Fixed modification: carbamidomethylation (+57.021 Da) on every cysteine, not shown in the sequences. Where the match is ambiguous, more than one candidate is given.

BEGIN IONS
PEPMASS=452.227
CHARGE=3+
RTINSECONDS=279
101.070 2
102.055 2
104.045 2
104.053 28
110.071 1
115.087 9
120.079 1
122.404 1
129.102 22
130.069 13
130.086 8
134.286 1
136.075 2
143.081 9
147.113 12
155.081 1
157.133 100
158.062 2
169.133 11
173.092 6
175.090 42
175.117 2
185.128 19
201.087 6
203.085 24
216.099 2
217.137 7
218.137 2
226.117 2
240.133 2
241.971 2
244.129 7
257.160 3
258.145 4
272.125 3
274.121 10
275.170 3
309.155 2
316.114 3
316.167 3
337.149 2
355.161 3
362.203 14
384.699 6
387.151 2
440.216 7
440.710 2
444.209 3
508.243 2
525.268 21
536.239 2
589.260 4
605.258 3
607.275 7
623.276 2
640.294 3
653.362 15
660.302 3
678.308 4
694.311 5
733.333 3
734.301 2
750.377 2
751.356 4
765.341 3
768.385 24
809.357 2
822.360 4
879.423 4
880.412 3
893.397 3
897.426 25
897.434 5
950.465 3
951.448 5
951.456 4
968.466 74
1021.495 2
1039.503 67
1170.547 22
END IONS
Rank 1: ALMAAEDKYSQK (prob. 99%)
Modifications: none
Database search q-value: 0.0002
Neutral mass: 1353.659 Da
Residues the ladder does not order: A1-L2
Identified fragments: 157.133: a(2)+, 968.466: y(8)+, 1039.503: y(9)+, 175.090: int. MA-CO, 104.053: imm(M), 768.385: y(6)+, 203.085: int. MA, 1170.547: y(10)+, 129.102: y(1)-H2O+, 525.268: y(4)+, 185.128: b(2)+, 653.362: y(5)+, 362.203: y(3)+, 147.113: y(1)+, 274.121: int. MAA, 143.081: int. AA, 115.087: int. AA-CO, 130.086: y(1)-NH3+, 244.129: int. DK, 440.216: y(7)-H2O++, 173.092: y(3)-NH3++, 384.699: y(6)++, 201.087: int. AE, 951.448: y(8)-NH3+, 897.434: y(7)+, 879.423: y(7)-H2O+, 258.145: y(2)-NH3+, 751.356: y(6)-NH3+, 316.114: int. AED, 880.412: y(7)-NH3+, 257.160: y(2)-H2O+, 444.209: int. AEDK, 275.170: y(2)+, 950.465: y(8)-H2O+, 272.125: int. AAE, 316.167: b(3)+, 387.151: int. AAED, 508.243: y(4)-NH3+, 750.377: y(6)-H2O+, 102.055: imm(E), 101.070: imm(Q), 136.075: imm(Y), 440.710: y(7)-NH3++, 1021.495: y(9)-H2O+, 216.099: int. SQ

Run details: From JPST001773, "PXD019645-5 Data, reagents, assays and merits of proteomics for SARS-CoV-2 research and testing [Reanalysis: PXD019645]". The proteins were cleaved with trypsin. The mass spectrometer was Orbitrap Fusion Lumos.